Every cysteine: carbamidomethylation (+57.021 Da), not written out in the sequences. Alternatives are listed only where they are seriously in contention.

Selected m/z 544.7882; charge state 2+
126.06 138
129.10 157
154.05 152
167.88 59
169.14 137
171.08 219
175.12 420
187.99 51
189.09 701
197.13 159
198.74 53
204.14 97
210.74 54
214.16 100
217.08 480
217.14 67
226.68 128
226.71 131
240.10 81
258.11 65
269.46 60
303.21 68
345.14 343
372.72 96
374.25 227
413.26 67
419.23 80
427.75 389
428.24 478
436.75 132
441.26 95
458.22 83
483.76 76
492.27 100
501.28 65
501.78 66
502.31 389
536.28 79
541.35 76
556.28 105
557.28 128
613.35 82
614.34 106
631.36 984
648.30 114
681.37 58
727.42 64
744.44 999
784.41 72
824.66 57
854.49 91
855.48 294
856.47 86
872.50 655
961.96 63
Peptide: SEQLEQAKR
How sure: 99%
PTMs: none | Formula: C44H77N15O17 | Monoisotopic mass: 1087.5622 Da | Precursor error: -0.3 ppm | Backbone bonds with an ion: 8 of 8 | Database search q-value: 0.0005 | Taxon: Homo sapiens | Observed mass: 1087.562 Da
Annotated peaks: 744.44: y6; 631.36: y5; 189.09: a2; 872.50: y7; 217.08: b2; 428.24: y7-NH3²⁺; 175.12: y1; 427.75: y7-H2O²⁺; 502.31: y4; 345.14: b3; 855.48: y7-NH3; 374.25: y3; 436.75: y7²⁺; 614.34: y5-NH3; 492.27: y8-H2O²⁺; 372.72: y6²⁺; 854.49: y7-H2O; 458.22: b4; 613.35: y5-H2O; 240.10: internal-EQ-H2O; 536.28: precursor-NH3²⁺; 303.21: y2; 501.78: y8²⁺ iso1; 501.28: y8²⁺; 258.11: internal-EQ; 727.42: y6-NH3

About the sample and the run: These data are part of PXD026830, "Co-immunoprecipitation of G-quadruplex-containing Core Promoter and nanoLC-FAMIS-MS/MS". The sample comes from Homo sapiens. Experimental condition: strain: HEK293T; material: nuclear extract; extract: pull-down with biotinylated G4-containing core promoter DNA; treatment: vehicle (DMSO). Digest: trypsin. The instrument was Orbitrap Exploris 480, and the fragmentation method was HCD.